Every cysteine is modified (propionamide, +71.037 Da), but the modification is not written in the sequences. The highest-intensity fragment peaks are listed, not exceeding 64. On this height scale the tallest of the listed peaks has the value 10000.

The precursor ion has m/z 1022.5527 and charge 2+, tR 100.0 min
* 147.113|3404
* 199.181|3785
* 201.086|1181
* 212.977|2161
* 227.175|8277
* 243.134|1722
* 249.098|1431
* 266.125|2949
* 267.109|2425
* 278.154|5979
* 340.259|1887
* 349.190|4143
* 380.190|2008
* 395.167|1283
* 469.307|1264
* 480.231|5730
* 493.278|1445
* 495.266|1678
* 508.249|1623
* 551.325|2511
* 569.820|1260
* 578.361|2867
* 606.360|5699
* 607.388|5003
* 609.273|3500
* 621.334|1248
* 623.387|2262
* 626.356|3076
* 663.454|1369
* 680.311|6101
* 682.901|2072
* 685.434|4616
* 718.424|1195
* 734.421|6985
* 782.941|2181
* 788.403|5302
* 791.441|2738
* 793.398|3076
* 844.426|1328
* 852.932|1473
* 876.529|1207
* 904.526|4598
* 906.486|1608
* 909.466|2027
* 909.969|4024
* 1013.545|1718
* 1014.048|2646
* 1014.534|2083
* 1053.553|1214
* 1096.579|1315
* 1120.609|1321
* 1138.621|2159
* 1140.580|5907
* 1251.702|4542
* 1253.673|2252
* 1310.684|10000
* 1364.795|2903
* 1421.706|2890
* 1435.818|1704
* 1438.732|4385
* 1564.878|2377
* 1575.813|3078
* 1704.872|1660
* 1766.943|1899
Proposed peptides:
* LLIEHQGISFLLAEMAMK (99%)
Chemical formula: C93H154N22O25S2
Precursor error: +0.6 ppm
Organism: Bos taurus
Observed mass: 2043.091 Da
Order taken from the database: none
What each peak is: 147.113 = y1; 199.181 = a2; 201.086 = int(AE); 227.175 = b2; 243.134 = int(IE); 249.098 = int(EH-18); 266.125 = int(HQ); 267.109 = int(EH); 278.154 = y2; 340.259 = b3; 349.190 = y3; 380.190 = int(IEH); 395.167 = int(EHQ); 469.307 = b4; 480.231 = y4; 493.278 = int(LIEH); 508.249 = int(IEHQ); 569.820 = b10^2; 606.360 = b5; 609.273 = y5; 626.356 = b11^2; 680.311 = y6; 682.901 = b12^2; 718.424 = b13^2; 734.421 = b6; 782.941 = b14^2; 788.403 = y14^2; 791.441 = b7; 793.398 = y7; 844.426 = y15-17^2; 852.932 = y15^2; 876.529 = a8; 904.526 = b8; 906.486 = y8; 909.466 = y16^2; 909.969 = y16^2+i; 1013.545 = p-18^2; 1014.048 = p-17^2; 1053.553 = y9; 1120.609 = b10-18; 1138.621 = b10; 1140.580 = y10; 1251.702 = b11; 1253.673 = y11; 1310.684 = y12; 1364.795 = b12; 1421.706 = y13-17; 1435.818 = b13; 1438.732 = y13; 1564.878 = b14; 1575.813 = y14; 1704.872 = y15; 1766.943 = b16

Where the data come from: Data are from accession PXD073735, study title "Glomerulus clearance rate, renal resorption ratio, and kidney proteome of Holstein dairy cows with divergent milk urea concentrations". The sample is from Bos taurus. Sample details: strain: German Holstein; material: kidney cortex and medulla; medium: total mixed ration, 15% crude protein. Peptides were generated by digestion with trypsin. Mass spectrometer used: Q Exactive HF.